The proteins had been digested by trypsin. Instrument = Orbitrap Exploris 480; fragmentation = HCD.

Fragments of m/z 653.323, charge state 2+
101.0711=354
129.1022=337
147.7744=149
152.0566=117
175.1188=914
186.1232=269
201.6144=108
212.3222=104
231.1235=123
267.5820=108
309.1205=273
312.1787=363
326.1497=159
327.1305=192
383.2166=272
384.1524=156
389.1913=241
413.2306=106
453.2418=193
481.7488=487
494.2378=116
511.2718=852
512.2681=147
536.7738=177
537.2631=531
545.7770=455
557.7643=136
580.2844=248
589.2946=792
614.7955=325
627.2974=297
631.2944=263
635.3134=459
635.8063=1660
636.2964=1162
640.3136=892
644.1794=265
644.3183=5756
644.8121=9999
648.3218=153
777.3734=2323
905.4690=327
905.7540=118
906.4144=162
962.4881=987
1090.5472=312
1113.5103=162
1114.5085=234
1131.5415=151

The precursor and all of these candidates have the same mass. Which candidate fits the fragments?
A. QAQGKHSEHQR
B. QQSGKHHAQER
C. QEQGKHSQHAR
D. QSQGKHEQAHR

The answer is D. A count of matched b and y ions gives 3 for A, 10 for B, 5 for C and 15 for D.

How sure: near certain, 99%
Marked peaks: 175.1188 (y1), 312.1787 (y2), 383.2166 (y3), 511.2718 (y4), 640.3136 (y5), 777.3734 (y6), 389.1913 (y6 2+), 905.4690 (y7), 453.2418 (y7 2+), 962.4881 (y8), 481.7488 (y8 2+), 1090.5472 (y9), 545.7770 (y9 2+), 589.2946 (y10 2+), 1131.5415 (b10), 536.7738 (y9-H2O 2+), 537.2631 (y9-NH3 2+), 580.2844 (y10-H2O 2+), 326.1497 (b3-H2O), 327.1305 (b3-NH3), 384.1524 (b4-NH3), 648.3218 (b6-H2O), 906.4144 (b8-NH3), 1113.5103 (b10-H2O), 1114.5085 (b10-NH3), 101.0711 (a1), 644.3183 (precursor-H2O 2+), 644.8121 (precursor-NH3 2+), 186.1232 (internal GK)